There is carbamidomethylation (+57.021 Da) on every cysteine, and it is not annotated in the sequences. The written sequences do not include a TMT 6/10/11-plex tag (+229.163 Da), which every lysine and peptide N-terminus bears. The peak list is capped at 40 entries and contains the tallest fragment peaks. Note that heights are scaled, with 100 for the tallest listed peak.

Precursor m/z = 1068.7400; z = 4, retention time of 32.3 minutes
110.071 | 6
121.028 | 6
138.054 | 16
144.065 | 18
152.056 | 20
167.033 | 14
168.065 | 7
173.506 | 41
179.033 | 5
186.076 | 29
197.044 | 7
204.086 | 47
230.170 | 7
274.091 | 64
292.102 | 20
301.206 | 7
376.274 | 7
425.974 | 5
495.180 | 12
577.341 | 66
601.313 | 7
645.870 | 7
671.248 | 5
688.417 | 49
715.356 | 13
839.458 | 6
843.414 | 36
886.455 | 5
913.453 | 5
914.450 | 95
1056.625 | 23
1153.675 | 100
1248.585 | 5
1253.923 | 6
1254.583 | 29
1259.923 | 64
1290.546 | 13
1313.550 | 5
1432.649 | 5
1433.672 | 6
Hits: not identified
Precursor neutral mass: 4270.931 Da

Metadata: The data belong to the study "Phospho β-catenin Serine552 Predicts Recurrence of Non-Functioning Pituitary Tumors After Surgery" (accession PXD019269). organism=Homo sapiens. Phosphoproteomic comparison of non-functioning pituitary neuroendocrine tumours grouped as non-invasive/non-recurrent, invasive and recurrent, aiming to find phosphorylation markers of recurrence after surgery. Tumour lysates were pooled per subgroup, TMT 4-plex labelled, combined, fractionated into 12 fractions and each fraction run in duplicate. Recorded for this sample: material: pituitary tumour tissue; clinical group: non-functioning pituitary tumour; extract: TiO2 phosphopeptide enrichment; tmt channels: non-invasive/non-recurrent (126), invasive (127, 129), recurrent (130); fraction: bRPLC fraction 4. Protein digestion was performed with trypsin. Instrument = LTQ Orbitrap; fragmentation = HCD.